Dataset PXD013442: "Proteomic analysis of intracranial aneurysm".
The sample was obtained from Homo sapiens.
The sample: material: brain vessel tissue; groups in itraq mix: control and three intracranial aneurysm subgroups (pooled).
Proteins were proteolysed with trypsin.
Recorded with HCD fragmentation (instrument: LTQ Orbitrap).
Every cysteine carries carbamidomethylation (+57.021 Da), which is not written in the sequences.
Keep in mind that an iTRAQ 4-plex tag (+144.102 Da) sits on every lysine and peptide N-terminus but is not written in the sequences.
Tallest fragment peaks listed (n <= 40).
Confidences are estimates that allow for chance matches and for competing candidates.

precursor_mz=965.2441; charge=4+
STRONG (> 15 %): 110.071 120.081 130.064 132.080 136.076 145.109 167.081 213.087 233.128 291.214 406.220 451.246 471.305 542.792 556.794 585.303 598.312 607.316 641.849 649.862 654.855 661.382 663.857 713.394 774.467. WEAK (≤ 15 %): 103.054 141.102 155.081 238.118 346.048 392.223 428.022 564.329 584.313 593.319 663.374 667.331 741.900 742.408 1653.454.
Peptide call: FSCKPGFTIVGPNSVQCYHFGLSPDLPICK (fairly confident)
Calculated monoisotopic mass: 3856.9469 Da
Mass error: +0.1 ppm
Explained intensity: 69%
Backbone bonds with an ion: 11 of 29
Protein match: Complement factor H (CFH, P08603)
Species: Homo sapiens
Order not shown by the fragments: F1-K4, P5-F7, P12-D25
Ions assigned:
  661.382 y4
  598.312 b8-H2O^2
  451.246 y2
  291.214 y1
  120.081 imm F
  663.857 b9^2
  145.109 intact tag
  136.076 imm Y
  607.316 b8^2
  213.087 int(PD)
  110.071 imm H
  713.394 b10^2
  774.467 y5
  556.794 b7^2
  654.855 b9-H2O^2
  406.220 b4^2
  564.329 y3
  742.408 b11^2 M+1
  155.081 int(PG)
  741.900 b11^2